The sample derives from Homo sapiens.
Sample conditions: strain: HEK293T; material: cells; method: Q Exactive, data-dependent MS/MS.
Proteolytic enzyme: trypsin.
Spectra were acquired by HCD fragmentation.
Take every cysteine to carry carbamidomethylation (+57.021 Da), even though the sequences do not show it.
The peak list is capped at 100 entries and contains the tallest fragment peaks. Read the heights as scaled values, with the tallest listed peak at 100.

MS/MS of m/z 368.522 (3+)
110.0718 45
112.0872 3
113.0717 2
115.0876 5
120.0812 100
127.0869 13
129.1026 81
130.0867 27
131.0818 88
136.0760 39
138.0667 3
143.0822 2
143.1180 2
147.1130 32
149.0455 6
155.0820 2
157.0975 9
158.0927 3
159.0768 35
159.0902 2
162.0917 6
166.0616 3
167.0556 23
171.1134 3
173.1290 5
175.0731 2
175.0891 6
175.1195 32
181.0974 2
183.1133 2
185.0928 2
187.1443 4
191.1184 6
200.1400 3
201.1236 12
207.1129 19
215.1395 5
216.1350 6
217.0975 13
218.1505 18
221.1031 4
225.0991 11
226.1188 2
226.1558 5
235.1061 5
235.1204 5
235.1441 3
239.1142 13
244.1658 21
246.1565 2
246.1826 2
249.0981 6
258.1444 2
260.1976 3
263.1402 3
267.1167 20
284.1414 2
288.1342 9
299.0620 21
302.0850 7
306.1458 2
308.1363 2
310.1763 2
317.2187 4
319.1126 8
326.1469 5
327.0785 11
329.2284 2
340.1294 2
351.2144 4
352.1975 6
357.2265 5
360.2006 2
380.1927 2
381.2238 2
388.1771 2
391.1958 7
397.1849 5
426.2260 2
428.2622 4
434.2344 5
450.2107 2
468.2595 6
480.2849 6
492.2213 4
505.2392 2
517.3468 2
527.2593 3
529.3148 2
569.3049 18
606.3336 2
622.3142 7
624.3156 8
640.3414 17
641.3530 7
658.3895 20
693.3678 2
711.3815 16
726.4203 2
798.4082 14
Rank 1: SAFSAATSHPK, 99%
PTMs: none; Molecular formula: C48H74N14O16; Share of listed intensity explained: 58%; Taxon: Homo sapiens; Observed mass: 1102.544 Da; Order not shown by the fragments: S1-A2
Interpreted peaks: {"120.0812": "F immonium", "131.0818": "a2", "129.1026": "y1-H2O", "110.0718": "H immonium", "159.0768": "b2", "147.1130": "y1", "130.0867": "y1-NH3", "244.1658": "y2", "207.1129": "FS-CO internal", "569.3049": "y5", "640.3414": "y6", "711.3815": "y7", "798.4082": "y8", "217.0975": "FS-H2O internal", "225.0991": "SH internal", "288.1342": "b3-H2O", "391.1958": "y8-NH3++", "191.1184": "y3++", "468.2595": "y4", "326.1469": "TSH internal", "226.1558": "y2-H2O", "115.0876": "AA-CO internal", "235.1204": "HP internal", "397.1849": "ATSH internal", "235.1061": "FS internal", "226.1188": "y4-NH3++", "143.0822": "AA internal", "381.2238": "y3", "693.3678": "y7-H2O", "308.1363": "TSH-H2O internal", "306.1458": "b3"}